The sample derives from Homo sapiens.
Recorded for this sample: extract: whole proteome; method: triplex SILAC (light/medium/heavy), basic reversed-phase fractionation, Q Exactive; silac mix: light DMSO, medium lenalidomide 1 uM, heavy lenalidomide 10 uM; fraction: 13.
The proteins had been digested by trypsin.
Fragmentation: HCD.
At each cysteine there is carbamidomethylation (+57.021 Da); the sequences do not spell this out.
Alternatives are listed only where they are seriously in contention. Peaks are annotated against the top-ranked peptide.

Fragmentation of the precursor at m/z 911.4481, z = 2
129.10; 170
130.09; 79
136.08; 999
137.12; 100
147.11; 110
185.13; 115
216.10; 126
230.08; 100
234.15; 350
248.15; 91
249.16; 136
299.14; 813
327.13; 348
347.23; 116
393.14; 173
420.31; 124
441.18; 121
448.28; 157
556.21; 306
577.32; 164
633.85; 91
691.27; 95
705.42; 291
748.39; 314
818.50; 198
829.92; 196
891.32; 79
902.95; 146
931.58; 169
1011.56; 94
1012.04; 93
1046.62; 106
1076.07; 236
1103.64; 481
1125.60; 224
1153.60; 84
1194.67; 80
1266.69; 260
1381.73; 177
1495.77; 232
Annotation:
147.11 → y(1) +K
234.15 → y(2) +S
347.23 → y(3) +L
448.28 → y(4) +T
577.32 → y(5) +E
705.42 → y(6) +K
818.50 → y(7) +I
931.58 → y(8) +I
1046.62 → y(9) +D
1103.64 → y(10) +G
1266.69 → y(11) +Y
633.85 → y(11)^2
1381.73 → y(12) +D
1495.77 → y(13) +N
748.39 → y(13)^2
829.92 → y(14)^2 +Y
327.13 → b(2) +YY
441.18 → b(3) +N
556.21 → b(4) +D
891.32 → b(7) +YGD
129.10 → y(1)-18
130.09 → y(1)-17
299.14 → a(2)
902.95 → parent-17^2
230.08 → internal-ND
393.14 → internal-YND
136.08 → imm Y
Suggested sequence: YYNDYGDIIKETLSK, 90%
Modifications: none | Elemental formula: C83H124N18O28 | Mass error: -0.9 ppm | Matched intensity: 81% | Protein match: Cohesin subunit SA-1 (STAG1, Q8WVM7) | Location: 896-910 | Residues the ladder does not order: none